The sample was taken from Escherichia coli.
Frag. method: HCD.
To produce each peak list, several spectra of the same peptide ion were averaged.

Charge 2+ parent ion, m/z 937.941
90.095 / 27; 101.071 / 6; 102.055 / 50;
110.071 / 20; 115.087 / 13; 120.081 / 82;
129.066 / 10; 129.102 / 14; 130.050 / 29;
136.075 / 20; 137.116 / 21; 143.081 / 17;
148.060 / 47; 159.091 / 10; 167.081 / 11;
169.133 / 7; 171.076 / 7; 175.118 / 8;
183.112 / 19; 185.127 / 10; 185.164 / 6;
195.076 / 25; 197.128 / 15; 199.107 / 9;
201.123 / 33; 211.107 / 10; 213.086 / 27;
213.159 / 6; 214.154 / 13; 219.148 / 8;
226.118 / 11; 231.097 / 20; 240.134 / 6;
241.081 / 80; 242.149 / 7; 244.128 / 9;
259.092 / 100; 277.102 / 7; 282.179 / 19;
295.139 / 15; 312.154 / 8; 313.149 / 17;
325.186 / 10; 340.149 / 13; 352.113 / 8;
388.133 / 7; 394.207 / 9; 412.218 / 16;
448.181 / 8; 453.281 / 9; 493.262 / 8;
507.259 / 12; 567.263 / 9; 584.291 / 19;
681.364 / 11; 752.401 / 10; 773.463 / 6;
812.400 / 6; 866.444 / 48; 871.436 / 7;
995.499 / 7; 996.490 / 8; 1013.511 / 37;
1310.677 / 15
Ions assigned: 102.06 (immonium E), 115.09 (a2), 120.08 (immonium F), 130.05 (y1-H2O), 143.08 (b2), 148.06 (y1), 226.12 (b3-H2O), 244.13 (b3), 259.09 (y2-H2O), 277.10 (y2), 313.15 (b4-H2O), 388.13 (y3-H2O), 412.22 (b5-H2O), 448.18 (int(DANF)), 507.26 (b10^2+), 681.36 (b7), 752.40 (b8), 866.44 (b9), 995.50 (b10-H2O), 996.49 (b10-NH3), 1013.51 (b10)
Best hit: AATSVK[Label:13C(6)15N(2)]DANFVEEVEEE [99%]
Elemental formula: C73[13C]6H123N17[15N]2O33
Matched intensity: 47%
Backbone bonds with an ion: 8 of 16
Source protein: Ribosome-associated inhibitor A (raiA, P0AD49)
Order not fixed by the main ion series: S4-D7, V11-E15